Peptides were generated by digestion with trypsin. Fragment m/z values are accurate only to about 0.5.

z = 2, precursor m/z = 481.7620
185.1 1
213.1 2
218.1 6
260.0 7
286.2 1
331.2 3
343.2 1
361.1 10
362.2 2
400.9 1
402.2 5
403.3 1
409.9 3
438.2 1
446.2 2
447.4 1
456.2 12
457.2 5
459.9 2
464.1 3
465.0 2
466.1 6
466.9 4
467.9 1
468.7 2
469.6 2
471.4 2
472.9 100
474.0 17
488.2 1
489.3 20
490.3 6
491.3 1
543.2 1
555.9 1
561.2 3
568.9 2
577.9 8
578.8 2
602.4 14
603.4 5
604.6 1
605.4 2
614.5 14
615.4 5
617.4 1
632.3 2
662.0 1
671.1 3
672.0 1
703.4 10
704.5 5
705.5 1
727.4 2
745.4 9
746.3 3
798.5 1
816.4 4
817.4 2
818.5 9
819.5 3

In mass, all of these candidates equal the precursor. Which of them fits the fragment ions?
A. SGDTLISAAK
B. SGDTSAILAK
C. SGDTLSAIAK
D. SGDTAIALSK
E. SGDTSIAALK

SGDTLSAIAK, labeled C.

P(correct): 0.99
Fragment ions:
  472.9 precursor-H2O^2
  489.3 y5
  602.4 y6
  456.2 b5-H2O
  361.1 b4
  703.4 y7
  745.4 b8
  818.5 y8
  260.0 b3
  218.1 y2
  490.3 y5 iso1
  402.2 y4
  603.4 y6 iso1
  704.5 y7 iso1
  457.2 b5-H2O iso1
  816.4 b9
  819.5 y8 iso1
  409.9 y8^2
  561.2 b6
  746.3 b8 iso1
  331.2 y3
  632.3 b7
  362.2 b4 iso1
  727.4 b8-H2O
  817.4 b9 iso1
  403.3 y4 iso1